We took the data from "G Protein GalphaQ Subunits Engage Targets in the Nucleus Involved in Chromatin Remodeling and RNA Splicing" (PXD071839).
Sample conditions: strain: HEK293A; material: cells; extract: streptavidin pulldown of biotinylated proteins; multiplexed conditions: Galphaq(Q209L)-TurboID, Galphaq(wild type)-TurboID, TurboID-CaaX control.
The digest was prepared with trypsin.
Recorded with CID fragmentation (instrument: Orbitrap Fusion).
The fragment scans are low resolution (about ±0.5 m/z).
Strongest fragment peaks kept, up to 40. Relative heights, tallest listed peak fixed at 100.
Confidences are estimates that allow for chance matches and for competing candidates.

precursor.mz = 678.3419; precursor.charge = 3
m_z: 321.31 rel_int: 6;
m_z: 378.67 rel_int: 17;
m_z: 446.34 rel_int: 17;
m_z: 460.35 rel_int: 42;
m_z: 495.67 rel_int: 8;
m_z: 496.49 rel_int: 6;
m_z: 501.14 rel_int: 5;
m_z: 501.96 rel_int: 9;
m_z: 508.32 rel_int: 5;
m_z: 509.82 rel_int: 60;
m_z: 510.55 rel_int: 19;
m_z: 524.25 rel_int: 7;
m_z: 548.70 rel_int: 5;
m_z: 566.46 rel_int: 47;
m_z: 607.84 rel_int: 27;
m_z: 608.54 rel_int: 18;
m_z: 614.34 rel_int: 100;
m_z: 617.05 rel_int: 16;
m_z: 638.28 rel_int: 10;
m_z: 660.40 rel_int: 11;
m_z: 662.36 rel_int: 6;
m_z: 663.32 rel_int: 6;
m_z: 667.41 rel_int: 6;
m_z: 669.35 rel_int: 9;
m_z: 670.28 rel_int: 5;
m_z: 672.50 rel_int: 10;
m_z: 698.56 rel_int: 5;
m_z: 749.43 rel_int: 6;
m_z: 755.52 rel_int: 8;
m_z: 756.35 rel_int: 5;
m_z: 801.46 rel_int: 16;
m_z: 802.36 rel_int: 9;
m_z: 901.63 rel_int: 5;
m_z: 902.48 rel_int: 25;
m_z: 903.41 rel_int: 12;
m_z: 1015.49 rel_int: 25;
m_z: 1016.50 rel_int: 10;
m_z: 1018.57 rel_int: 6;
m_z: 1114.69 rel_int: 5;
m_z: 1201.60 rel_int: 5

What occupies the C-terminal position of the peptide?
R, that is, arginine.

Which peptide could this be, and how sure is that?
{"[TMTpro]-HAQDYVLTYNYEGR": "near certain, 99%"}

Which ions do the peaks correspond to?
b6(2+) 509.82
b7(2+) 566.46
b5(2+) 460.35
b8-18(2+) 607.84
y8 1015.49
y7 or b5-17 902.48
b4(2+) 378.67
y6 801.46
b8(2+) 617.05
parent-18(3+) 672.50
y5 638.28
y8+i 1016.50
y6+i 802.36
b10(2+) 755.52
y4 524.25
b3(2+) 321.31
b6 1018.57
b12(2+) 901.63
y8(2+) 508.32
b9(2+) 698.56
y9-18(2+) 548.70

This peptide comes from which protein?
Desmocollin-2 (DSC2, Q02487), residues 849 to 862.

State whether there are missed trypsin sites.
None.

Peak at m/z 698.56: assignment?
Ion: b9(2+). m/z: 698.56. Corresponds to the first 9 residues (HAQDYVLTY), charge 2+.

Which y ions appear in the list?
y4, y5, y6 and y8.